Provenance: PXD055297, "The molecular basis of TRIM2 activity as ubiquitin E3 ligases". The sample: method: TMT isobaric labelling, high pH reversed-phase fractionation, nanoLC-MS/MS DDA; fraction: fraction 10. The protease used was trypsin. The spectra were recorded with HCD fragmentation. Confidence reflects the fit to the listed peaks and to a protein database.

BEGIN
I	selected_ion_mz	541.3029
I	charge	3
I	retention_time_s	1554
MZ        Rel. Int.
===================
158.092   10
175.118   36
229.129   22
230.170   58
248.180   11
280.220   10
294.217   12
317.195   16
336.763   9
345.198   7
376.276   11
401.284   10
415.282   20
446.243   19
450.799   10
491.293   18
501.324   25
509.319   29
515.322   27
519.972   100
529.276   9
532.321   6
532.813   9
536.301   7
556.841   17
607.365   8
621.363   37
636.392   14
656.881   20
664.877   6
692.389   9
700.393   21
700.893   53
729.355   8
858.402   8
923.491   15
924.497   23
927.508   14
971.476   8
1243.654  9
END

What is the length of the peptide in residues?
10 residues long.

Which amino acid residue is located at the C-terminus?
R = arginine.

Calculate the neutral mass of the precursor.
Multiplying (m/z − 1.00728) by 3 gives a neutral mass of 1620.887 Da.

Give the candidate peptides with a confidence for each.
(tmt)-K(tmt)LEAEM(ox)EAAR, 99%

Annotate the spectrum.
mz,ion
158.092,y1-NH3
175.118,y1
229.129,y2-NH3
230.170,whole tag
294.217,b1 2+
317.195,y3
415.282,b3 2+
446.243,y4
450.799,b4 2+
515.322,b5 2+
519.972,p-CH4SO 3+
529.276,y5-CH4SO
729.355,y7-CH4SO
858.402,y8-CH4SO
971.476,y9-CH4SO